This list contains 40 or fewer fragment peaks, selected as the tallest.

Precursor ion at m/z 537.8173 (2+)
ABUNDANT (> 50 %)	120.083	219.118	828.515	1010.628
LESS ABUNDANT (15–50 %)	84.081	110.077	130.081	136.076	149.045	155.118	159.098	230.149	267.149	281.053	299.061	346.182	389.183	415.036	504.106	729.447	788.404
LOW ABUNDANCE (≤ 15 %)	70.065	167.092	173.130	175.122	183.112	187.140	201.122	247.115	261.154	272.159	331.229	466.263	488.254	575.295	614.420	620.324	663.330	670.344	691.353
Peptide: M(ox)VVDAVLAIK
Chance of being right: 0.50
Peaks accounted for: {"219.118": "a2+", "828.515": "y8+", "729.447": "y7+", "84.081": "K-NH3 immonium", "346.182": "b3+", "247.115": "b2+", "331.229": "y3+", "614.420": "y6+", "183.112": "b2-CH4SO+"}

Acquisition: Sample organism: Homo sapiens. Sample details: strain: HEK293; material: cells; genotype: overexpression of FLAG-ANKRD55 isoform 001; extract: total protein extract, FLAG immunoprecipitate; method: nanoLC-MS/MS, LTQ Orbitrap XL, DDA CID. Protease for the digest: trypsin. Precursor fragmentation: CID.